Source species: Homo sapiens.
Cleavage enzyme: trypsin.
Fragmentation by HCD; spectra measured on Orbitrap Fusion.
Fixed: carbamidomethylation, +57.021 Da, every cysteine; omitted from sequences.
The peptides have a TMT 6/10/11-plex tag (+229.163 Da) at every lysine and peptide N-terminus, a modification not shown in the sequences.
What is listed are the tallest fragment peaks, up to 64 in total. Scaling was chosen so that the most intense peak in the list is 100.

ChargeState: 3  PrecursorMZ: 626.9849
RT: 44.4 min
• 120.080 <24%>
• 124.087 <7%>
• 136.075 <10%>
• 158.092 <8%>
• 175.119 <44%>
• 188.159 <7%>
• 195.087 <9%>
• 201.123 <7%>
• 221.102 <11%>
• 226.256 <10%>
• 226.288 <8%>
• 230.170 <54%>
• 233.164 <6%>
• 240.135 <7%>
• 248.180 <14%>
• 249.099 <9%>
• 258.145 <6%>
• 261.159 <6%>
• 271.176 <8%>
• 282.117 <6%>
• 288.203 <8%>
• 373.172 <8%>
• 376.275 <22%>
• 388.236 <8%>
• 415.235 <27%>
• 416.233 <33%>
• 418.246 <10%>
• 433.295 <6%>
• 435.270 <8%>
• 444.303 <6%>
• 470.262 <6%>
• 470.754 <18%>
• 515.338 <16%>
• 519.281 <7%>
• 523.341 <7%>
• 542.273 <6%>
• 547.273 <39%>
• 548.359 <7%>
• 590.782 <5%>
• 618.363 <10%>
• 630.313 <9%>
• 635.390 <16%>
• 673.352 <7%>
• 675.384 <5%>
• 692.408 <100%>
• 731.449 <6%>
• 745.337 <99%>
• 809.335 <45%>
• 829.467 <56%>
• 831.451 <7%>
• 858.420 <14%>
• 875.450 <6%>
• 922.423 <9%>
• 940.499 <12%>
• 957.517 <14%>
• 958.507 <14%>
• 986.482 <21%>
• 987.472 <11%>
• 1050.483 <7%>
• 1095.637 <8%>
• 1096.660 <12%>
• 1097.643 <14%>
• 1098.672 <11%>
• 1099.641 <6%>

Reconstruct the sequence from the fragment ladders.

Precursor m/z 626.9849 at 3+ works out to 1877.933 Da neutral mass.

The y ladder begins at 19.018 (water plus a proton) and is read from the C-terminus:
y1 175.119: +156.101 = R
y2 288.203: +113.084 = L/I
y3 435.270: +147.067 = F
y4 548.359: +113.089 = L/I
y5 635.390: +87.031 = S
y6 692.408: +57.018 = G
y7 829.467: +137.059 = H
y8 957.517: +128.050 = Q
Last y ion to whole peptide (MH+): 921.42 = an unresolved gap

The b-ion series, read from the N-terminus, with a start of 1.007 (one proton):
b? 416.233: +415.226 = a mass that would fit W, or A + D, or E + G, after taking off the terminal +229.16
b? 547.273: +131.040 = M
b? 809.335: +262.062 = a mass that would fit D + M(+15.99), or M + M
b? 922.423: +113.088 = L/I
b? 1050.483: +128.060 = Q

These steps get as far as <gap 415.226>M<gap 262.062>LQHGSLFLR, leaving the gaps open. Each L may be isoleucine.

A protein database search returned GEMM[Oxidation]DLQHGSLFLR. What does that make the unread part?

- [TMT6plex]-GE: calculated 415.227, observed 415.226
- M[Oxidation]D: calculated 262.062, observed 262.062
Whole peptide: calculated 1877.933 Da, measured 1877.933.

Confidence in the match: very strong
Annotation: y(1) 175.12, y(2) 288.20, y(3) 435.27, y(4) 548.36, y(5) 635.39, y(6) 692.41, y(7) 829.47, y(7)^2 415.24, y(8) 957.52, b(2) 416.23, b(3) 547.27, b(5) 809.34, b(6) 922.42, b(7) 1050.48, y(1)-17 158.09, y(2)-17 271.18, y(3)-17 418.25, y(5)-17 618.36, y(6)-17 675.38, y(8)-17 940.50, y(8)-18^2 470.26, y(8)-17^2 470.75, b(4)-64 630.31, b(5)-64 745.34, b(6)-64 858.42, b(7)-64 986.48, a(2) 388.24, a(3) 519.28, int(HG) 195.09, int(SL) 201.12, int(LF-28) 233.16, int(GSL-18) 240.14, int(GSL) 258.15, int(LF) 261.16, int(HGS) 282.12, Imm-F 120.08, whole tag 230.17